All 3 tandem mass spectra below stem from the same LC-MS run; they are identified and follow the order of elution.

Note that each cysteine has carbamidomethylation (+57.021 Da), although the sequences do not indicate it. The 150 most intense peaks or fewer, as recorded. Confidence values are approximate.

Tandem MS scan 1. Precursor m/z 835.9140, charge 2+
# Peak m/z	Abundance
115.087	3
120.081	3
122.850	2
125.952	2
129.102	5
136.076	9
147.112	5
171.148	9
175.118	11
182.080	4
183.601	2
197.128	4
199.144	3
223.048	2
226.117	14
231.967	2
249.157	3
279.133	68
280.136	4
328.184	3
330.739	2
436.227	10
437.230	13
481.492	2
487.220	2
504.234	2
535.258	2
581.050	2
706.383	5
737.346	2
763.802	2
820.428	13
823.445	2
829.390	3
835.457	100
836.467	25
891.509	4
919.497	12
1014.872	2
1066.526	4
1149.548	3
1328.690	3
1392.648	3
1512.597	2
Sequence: VVEIQHNVM[Oxidation]TPQPY, 0.99
Intensity explained: 43%; Neutral mass: 1669.813 Da; Peptide ends: one end was not made by the enzyme
Peak assignments:
| m/z | ion |
|---|---|
| 182.080 | y1 |
| 279.133 | y2 |
| 504.234 | y4 |
| 199.144 | b2 |
| 328.184 | b3 |
| 706.383 | b6 |
| 820.428 | b7 |
| 919.497 | b8 |
| 1066.526 | b9 |
| 487.220 | y4-17 |
| 1149.548 | b10-18 |
| 1328.690 | b12-64 |
| 171.148 | a2 |
| 891.509 | a8 |
| 226.117 | PQ internal |
| 136.076 | immonium Y |
| 280.136 | y2 iso1 |

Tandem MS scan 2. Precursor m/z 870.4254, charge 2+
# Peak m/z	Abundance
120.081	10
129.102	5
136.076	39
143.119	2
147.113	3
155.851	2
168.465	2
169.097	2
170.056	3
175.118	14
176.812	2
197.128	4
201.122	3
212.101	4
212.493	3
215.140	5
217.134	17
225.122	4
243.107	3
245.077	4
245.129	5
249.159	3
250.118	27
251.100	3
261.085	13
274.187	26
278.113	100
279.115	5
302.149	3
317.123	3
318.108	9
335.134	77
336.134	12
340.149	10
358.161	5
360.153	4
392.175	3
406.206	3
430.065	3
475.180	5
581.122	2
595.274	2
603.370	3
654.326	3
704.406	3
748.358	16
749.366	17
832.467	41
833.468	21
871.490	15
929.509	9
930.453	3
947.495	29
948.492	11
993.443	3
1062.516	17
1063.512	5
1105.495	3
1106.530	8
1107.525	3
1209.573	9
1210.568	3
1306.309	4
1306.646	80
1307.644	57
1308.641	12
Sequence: NYGVPFDN[Deamidated]GATIMAIR, 0.99
Intensity explained: 77%; Neutral mass: 1738.836 Da
Peak assignments:
| m/z | ion |
|---|---|
| 175.118 | y1 |
| 603.370 | y5 |
| 704.406 | y6 |
| 832.467 | y8 |
| 947.495 | y9 |
| 1062.516 | y10 |
| 1209.573 | y11 |
| 1306.646 | y12 |
| 278.113 | b2 |
| 335.134 | b3 |
| 930.453 | y9-17 |
| 261.085 | b2-17 |
| 317.123 | b3-18 |
| 318.108 | b3-17 |
| 250.118 | a2 |
| 197.128 | VP internal |
| 215.140 | TI internal |
| 217.134 | PF-28 internal |
| 245.129 | PF internal |
| 360.153 | PFD internal |
| 475.180 | PFDN[Deamidated] internal |
| 120.081 | immonium F |
| 136.076 | immonium Y |
| 279.115 | b2 iso1 |
| 336.134 | b3 iso1 |
| 833.468 | y8 iso1 |
| 948.492 | y9 iso1 |
| 1063.512 | y10 iso1 |
| 1210.568 | y11 iso1 |
| 1307.644 | y12 iso1 |
| 1308.641 | y12 iso2 |

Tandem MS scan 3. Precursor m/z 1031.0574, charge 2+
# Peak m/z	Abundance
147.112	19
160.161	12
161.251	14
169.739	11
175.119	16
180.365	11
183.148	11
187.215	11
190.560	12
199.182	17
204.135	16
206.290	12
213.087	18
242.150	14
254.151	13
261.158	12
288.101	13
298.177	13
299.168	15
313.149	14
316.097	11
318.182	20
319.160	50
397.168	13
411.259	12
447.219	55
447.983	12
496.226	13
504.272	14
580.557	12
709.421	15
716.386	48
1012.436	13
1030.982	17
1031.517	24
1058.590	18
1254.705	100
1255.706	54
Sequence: IFGM[Oxidation]TAGLPVTLQGLVGAN[Deamidated]GK, 0.90
Intensity explained: 58%; Neutral mass: 2060.100 Da
Peak assignments:
| m/z | ion |
|---|---|
| 147.112 | y1 |
| 204.135 | y2 |
| 319.160 | y3 |
| 447.219 | y5 |
| 716.386 | y8 |
| 1058.590 | y11 |
| 1254.705 | y13 |
| 261.158 | b2 |
| 318.182 | b3 |
| 242.150 | LQ internal |
| 298.177 | PVT internal |
| 299.168 | LQG internal |
| 411.259 | LPVT internal |
| 1255.706 | y13 iso1 |

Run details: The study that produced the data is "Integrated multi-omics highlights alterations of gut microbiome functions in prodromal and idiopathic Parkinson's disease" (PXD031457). Fecal proteins reduced (DTT), alkylated (iodoacetamide), SP3 bead clean-up, trypsin digestion, two peptide elution fractions; nanoLC on Acclaim PepMap C18 coupled via TriVersa NanoMate to Q Exactive HF, full MS 350-1550 m/z at 120,000 resolution, label-free. Sample conditions: organism: human gut metagenome; material: feces. Digested with trypsin. Spectra were acquired on Q Exactive HF.